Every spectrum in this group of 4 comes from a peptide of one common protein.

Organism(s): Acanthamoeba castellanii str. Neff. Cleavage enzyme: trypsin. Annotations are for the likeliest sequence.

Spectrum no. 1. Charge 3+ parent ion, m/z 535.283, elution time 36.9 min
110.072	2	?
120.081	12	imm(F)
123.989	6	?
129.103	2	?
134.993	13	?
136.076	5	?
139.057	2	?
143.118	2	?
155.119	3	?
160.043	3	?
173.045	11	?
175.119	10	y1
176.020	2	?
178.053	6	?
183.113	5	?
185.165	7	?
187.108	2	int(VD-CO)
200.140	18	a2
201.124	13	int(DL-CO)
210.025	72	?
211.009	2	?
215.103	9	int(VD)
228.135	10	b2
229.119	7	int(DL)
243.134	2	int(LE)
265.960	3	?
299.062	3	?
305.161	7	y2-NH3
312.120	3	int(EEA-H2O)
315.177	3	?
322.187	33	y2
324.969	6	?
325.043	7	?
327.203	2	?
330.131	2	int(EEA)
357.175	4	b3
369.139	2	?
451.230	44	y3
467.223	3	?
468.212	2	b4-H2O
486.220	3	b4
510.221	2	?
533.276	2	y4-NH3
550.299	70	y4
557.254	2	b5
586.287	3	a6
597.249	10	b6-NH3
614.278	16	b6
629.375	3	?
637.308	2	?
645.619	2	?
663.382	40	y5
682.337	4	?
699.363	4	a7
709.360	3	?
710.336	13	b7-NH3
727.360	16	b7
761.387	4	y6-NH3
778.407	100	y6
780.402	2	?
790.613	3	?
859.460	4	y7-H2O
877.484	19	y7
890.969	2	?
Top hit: NLEEAGLVDLVEFR
Conf.: 0.99
Next best: -

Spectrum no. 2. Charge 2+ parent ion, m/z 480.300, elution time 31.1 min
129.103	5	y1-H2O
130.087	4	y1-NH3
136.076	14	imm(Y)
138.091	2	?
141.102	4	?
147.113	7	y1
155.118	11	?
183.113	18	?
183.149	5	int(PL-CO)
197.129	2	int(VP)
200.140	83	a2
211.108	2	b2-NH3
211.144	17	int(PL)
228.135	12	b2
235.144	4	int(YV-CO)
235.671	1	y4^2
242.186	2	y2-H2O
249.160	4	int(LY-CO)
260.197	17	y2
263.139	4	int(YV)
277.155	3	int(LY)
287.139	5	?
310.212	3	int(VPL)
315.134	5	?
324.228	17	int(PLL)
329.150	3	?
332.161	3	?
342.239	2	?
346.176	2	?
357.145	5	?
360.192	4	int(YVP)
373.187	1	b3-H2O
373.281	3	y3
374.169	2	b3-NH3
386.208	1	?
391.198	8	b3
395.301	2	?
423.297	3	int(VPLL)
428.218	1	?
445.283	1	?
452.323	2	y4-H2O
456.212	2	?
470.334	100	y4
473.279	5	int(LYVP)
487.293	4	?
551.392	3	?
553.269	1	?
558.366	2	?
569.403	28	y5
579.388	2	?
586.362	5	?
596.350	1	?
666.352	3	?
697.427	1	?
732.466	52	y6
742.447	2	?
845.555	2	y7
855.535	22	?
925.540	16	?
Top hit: NLYVPLLK
Conf.: 0.99
Next best: -

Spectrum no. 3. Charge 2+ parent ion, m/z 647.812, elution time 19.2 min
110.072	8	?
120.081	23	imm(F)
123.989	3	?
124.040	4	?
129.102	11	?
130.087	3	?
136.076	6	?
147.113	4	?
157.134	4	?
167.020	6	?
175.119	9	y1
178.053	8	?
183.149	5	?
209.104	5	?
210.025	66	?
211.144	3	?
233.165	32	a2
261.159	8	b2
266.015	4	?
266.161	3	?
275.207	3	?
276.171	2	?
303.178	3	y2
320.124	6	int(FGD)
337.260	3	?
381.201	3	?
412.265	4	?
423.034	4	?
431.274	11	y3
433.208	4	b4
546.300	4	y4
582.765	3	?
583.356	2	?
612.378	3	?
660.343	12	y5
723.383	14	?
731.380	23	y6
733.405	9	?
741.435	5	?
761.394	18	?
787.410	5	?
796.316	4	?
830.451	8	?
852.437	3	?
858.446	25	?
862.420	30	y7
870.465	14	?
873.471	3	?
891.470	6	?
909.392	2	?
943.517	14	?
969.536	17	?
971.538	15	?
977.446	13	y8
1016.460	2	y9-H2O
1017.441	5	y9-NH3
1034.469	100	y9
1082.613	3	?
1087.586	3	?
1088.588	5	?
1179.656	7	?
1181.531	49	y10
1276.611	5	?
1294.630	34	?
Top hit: LFGDMANDKQR
Conf.: 0.99
Next best: -

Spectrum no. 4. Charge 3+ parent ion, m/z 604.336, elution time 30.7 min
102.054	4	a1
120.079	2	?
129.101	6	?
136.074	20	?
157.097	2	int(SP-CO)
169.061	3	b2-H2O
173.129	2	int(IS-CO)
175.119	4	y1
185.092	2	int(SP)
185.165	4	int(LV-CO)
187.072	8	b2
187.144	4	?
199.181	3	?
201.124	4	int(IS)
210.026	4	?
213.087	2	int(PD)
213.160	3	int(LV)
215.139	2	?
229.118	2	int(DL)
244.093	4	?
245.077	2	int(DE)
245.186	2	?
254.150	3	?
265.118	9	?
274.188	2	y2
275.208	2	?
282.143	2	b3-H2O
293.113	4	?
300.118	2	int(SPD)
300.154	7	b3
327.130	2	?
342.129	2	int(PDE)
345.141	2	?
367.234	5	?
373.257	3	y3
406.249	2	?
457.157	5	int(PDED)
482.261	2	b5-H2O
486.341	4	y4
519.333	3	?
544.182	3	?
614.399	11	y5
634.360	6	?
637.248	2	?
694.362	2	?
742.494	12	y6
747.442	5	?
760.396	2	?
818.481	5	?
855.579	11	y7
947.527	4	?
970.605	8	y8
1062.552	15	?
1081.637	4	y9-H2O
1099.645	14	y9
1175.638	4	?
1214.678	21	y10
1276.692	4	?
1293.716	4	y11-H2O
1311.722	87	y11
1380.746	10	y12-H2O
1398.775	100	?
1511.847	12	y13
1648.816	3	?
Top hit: EGLISPDEDLKQLVVR
Conf.: 0.99
Next best: -

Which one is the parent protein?
O-methyltransferase family 3 protein (ACA1_052800, L8H7B6).

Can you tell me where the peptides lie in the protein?
LFGDMANDKQR (16-26), EGLISPDEDLKQLVVR (37-52), NLEEAGLVDLVEFR (136-149), NLYVPLLK (175-182).

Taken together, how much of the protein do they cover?
A total of 49 of 237 residues (21%).